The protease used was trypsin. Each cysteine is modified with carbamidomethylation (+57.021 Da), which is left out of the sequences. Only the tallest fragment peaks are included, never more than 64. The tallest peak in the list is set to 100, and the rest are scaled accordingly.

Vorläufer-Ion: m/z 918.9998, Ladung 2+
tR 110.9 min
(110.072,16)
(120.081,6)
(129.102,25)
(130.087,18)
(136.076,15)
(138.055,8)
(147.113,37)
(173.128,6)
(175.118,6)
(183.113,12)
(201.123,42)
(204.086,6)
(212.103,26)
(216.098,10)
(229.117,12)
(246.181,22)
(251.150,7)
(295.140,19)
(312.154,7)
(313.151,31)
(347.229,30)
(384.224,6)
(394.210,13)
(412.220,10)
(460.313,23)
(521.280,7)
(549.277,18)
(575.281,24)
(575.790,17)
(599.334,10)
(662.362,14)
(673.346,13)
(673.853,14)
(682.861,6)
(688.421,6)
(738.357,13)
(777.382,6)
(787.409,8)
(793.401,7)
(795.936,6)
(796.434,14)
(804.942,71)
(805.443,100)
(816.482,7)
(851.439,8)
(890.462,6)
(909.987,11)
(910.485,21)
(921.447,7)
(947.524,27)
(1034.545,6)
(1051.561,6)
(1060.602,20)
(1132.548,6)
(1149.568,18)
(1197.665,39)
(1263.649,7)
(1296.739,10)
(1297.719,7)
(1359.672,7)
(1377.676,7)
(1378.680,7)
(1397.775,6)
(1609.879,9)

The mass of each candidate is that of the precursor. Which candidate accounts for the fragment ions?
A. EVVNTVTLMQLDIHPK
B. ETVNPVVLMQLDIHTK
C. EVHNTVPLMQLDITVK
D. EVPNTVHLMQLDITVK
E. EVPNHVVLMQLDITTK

D. The counts of b and y ions that match are 3 for A, 4 for B, 15 for C, 19 for D and 4 for E.

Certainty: 99%
Assigned peaks: 110.072 = immonium H, 129.102 = y1-H2O, 130.087 = y1-NH3, 147.113 = y1, 201.123 = a2, 212.103 = internal PN, 216.098 = internal NT, 229.117 = b2, 246.181 = y2, 251.150 = internal HL, 295.140 = internal PNT-H2O, 313.151 = internal PNT, 347.229 = y3, 412.220 = internal VPNT, 460.313 = y4, 549.277 = internal PNTVH, 575.281 = b10^2, 599.334 = y10^2, 662.362 = internal PNTVHL, 688.421 = y6, 777.382 = b7, 787.409 = b14-H2O^2, 795.936 = y14-H2O^2, 796.434 = y14-NH3^2, 804.942 = y14^2, 805.443 = y14^2+i, 816.482 = y7, 890.462 = b8, 909.987 = prec-H2O^2, 910.485 = prec-NH3^2, 947.524 = y8, 1060.602 = y9, 1132.548 = b10-NH3, 1149.568 = b10, 1197.665 = y10, 1296.739 = y11, 1359.672 = b12-H2O, 1377.676 = b12, 1378.680 = b12+i, 1397.775 = y12